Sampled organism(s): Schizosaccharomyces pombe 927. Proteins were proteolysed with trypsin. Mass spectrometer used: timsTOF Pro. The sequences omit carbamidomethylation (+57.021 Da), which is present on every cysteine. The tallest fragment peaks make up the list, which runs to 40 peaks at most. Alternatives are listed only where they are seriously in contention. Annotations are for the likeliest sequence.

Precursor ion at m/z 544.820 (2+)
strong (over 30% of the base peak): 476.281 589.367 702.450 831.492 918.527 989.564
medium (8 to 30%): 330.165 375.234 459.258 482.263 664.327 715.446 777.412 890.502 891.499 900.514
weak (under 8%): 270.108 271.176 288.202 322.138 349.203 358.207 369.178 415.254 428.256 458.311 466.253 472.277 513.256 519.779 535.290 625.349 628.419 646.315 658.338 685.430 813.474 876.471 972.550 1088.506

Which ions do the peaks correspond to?
y2 at 288.202, y3 at 375.234, y4 at 476.281, y5 at 589.367, y6 at 702.450, y7 at 831.492, y8 at 918.527, y9 at 989.564, y2-NH3 at 271.176, y3-NH3 at 358.207, y4-NH3 at 459.258, y6-NH3 at 685.430, y7-H2O at 813.474, y8-H2O at 900.514, b4-H2O at 369.178, b5-H2O at 482.263, internal-SEL at 330.165, internal-LITS at 415.254

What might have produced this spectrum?
VASELITSLR (prob. 0.99)
Probably mixed in: AQILEWTTK, charge 2, m/z 545.30; its peaks: y4 at 535.290, y5 at 664.327, y6 at 777.412, y7 at 890.502